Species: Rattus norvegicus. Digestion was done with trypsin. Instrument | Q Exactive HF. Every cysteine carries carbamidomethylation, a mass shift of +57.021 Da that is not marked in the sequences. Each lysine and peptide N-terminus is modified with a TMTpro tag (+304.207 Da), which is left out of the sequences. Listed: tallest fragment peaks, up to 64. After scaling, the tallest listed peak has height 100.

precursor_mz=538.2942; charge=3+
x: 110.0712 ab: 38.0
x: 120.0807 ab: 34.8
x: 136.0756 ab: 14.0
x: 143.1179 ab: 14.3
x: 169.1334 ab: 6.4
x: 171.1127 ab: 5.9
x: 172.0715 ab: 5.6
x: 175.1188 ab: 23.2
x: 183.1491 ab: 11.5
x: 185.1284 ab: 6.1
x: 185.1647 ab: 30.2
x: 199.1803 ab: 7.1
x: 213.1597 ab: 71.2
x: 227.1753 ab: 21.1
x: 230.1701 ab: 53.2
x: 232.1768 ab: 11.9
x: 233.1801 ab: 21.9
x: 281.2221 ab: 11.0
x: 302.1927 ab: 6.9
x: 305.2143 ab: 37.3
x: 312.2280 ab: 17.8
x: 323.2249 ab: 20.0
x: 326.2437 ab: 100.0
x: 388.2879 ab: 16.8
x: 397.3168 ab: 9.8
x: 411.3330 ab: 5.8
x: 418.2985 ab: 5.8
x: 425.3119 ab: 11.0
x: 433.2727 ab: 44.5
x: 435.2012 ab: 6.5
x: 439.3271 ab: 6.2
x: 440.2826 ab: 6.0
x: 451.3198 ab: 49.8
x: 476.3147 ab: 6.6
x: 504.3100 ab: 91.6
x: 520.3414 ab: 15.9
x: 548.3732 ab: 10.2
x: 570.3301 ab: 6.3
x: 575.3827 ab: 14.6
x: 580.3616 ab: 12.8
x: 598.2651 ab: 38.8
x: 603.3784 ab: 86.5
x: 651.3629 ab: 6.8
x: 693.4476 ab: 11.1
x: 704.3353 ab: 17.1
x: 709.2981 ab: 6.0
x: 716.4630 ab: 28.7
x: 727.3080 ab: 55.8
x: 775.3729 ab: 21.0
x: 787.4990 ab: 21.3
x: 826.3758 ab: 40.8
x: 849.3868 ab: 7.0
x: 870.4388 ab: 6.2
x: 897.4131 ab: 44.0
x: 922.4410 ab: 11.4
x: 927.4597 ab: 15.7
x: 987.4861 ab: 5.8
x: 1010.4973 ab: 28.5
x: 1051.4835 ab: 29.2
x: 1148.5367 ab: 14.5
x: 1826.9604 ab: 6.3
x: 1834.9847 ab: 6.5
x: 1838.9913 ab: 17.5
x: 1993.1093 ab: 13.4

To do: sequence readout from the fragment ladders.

Taking the precursor at m/z 538.2942 with its charge of 3+, we get a neutral mass of 1611.861 Da.

y series | from C-terminus | start H2O + H+ (19.018):
y1 175.1188: +156.1010 = R
y3 435.2012: +260.0824 = maybe E + M; order not shown
y4 598.2651: +163.0639 = Y
y5 727.3080: +129.0429 = E
y6 826.3758: +99.0678 = V
y7 897.4131: +71.0373 = A
y8 1010.4973: +113.0842 = L/I
From the final y ion to the whole peptide (MH+): 602.37 = an open gap

b ladder (N-terminus first), start = proton (1.007):
b1 433.2727: +432.2654 = Q with the terminal +304.21
b2 504.3100: +71.0373 = A
b3 603.3784: +99.0684 = V
b4 716.4630: +113.0846 = L/I
b5 787.4990: +71.0360 = A

Partial sequence: QAVLAVEY[260.0824]R. Read L as L or I.

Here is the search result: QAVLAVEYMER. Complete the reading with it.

260.0824: ME, 260.083 by calculation
Calculated mass 1611.862 Da; observed 1611.861 Da.

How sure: firm, 99%
Marked peaks:
175.1188	y1 +R
435.2012	y3 +ME
598.2651	y4 +Y
727.3080	y5 +E
826.3758	y6 +V
897.4131	y7 +A
1010.4973	y8 +L
433.2727	b1 +Q
504.3100	b2 +A
603.3784	b3 +V
716.4630	b4 +L
787.4990	b5 +A
709.2981	y5-H2O
476.3147	a2
575.3827	a3
136.0756	imm(Y)
305.2143	tag ion